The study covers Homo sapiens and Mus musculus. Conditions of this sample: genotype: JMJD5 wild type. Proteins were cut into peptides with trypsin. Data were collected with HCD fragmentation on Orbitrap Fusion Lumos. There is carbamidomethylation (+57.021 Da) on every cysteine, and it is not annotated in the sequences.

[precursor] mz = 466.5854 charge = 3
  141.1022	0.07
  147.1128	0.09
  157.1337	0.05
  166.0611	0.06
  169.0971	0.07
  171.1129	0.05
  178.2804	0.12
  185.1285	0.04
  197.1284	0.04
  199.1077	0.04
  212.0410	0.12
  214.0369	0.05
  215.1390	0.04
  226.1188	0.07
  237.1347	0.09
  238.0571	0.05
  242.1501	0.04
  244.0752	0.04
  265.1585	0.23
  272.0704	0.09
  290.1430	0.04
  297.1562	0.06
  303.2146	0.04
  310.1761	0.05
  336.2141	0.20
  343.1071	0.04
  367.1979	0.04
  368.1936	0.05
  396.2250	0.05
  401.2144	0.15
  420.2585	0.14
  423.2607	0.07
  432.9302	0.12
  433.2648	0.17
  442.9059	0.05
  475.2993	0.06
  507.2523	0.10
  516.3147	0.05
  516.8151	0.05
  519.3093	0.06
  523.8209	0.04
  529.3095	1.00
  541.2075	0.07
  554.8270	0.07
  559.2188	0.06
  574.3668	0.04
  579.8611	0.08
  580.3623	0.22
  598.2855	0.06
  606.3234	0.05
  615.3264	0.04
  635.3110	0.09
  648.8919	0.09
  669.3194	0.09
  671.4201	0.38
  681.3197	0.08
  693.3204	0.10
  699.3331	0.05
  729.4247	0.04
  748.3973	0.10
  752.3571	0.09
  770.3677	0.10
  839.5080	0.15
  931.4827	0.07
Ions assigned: 147.1128 = y1 | 303.2146 = y2 | 529.3095 = y4 | 265.1585 = y4^2 | 729.4247 = y6 | 931.4827 = y8 | 615.3264 = y11^2 | 442.9059 = y12^3 | 169.0971 = b2 | 297.1562 = b3 | 368.1936 = b4 | 669.3194 = b7 | 770.3677 = b8 | 606.3234 = y11-H2O^2 | 752.3571 = b8-H2O | 141.1022 = a2 | 396.2250 = internal PQAV | 598.2855 = internal PQAVSD
Proposed sequence: APQAVSDTVPERK
Reliability: firm
Modified residues: none | Formula: C59H100N18O21 | Calculated mass: 1396.7310 Da | Precursor mass error: +2.4 ppm | Bond coverage: 10 of 12 | Source protein: RNA polymerase II elongation factor ELL2 (ELL2, O00472) | Residues: 169-181